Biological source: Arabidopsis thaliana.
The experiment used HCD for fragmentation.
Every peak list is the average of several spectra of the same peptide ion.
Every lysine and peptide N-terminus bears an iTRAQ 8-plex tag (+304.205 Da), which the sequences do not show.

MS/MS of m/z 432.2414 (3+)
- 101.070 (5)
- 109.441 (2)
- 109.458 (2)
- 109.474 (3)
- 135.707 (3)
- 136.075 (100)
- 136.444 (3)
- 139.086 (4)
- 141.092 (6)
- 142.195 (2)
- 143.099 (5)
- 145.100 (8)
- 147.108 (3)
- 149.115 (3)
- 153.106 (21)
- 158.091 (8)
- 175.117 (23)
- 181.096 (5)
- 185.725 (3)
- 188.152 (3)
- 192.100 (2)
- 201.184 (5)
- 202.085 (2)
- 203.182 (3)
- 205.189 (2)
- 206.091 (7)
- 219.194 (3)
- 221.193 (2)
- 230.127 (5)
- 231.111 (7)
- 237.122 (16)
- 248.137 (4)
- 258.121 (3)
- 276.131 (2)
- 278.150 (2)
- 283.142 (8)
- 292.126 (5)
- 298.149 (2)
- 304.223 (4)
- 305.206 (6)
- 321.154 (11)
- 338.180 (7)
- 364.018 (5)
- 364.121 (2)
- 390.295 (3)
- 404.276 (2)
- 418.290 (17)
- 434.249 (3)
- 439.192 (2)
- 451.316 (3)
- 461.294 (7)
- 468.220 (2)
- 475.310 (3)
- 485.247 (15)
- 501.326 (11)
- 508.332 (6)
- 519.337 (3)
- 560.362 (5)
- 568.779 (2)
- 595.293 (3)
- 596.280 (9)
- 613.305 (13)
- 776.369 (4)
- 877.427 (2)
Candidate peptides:
#1 ITYQFYR: 99%
Molecular formula: C55[13C]7H91N14[15N]O15
Matched intensity: 57%
Bonds covered: 6 of 6
Peak assignments:
- 101.070 (5) = imm. Q
- 109.441 (2) = none
- 109.458 (2) = none
- 109.474 (3) = none
- 135.707 (3) = none
- 136.075 (100) = imm. Y
- 136.444 (3) = none
- 139.086 (4) = none
- 141.092 (6) = none
- 142.195 (2) = none
- 143.099 (5) = none
- 145.100 (8) = none
- 147.108 (3) = none
- 149.115 (3) = none
- 153.106 (21) = none
- 158.091 (8) = y1-NH3
- 175.117 (23) = y1
- 181.096 (5) = none
- 185.725 (3) = none
- 188.152 (3) = none
- 192.100 (2) = none
- 201.184 (5) = none
- 202.085 (2) = none
- 203.182 (3) = none
- 205.189 (2) = none
- 206.091 (7) = none
- 219.194 (3) = none
- 221.193 (2) = none
- 230.127 (5) = none
- 231.111 (7) = none
- 237.122 (16) = none
- 248.137 (4) = int(QF-CO)
- 258.121 (3) = none
- 276.131 (2) = int(QF)
- 278.150 (2) = none
- 283.142 (8) = none
- 292.126 (5) = int(YQ)
- 298.149 (2) = none
- 304.223 (4) = none
- 305.206 (6) = tag ion
- 321.154 (11) = y2-NH3
- 338.180 (7) = y2
- 364.018 (5) = none
- 364.121 (2) = none
- 390.295 (3) = a1
- 404.276 (2) = none
- 418.290 (17) = b1
- 434.249 (3) = none
- 439.192 (2) = int(YQF)
- 451.316 (3) = none
- 461.294 (7) = none
- 468.220 (2) = y3-NH3
- 475.310 (3) = none
- 485.247 (15) = y3
- 501.326 (11) = b2-H2O
- 508.332 (6) = none
- 519.337 (3) = b2
- 560.362 (5) = none
- 568.779 (2) = none
- 595.293 (3) = y4-H2O
- 596.280 (9) = y4-NH3
- 613.305 (13) = y4
- 776.369 (4) = y5
- 877.427 (2) = none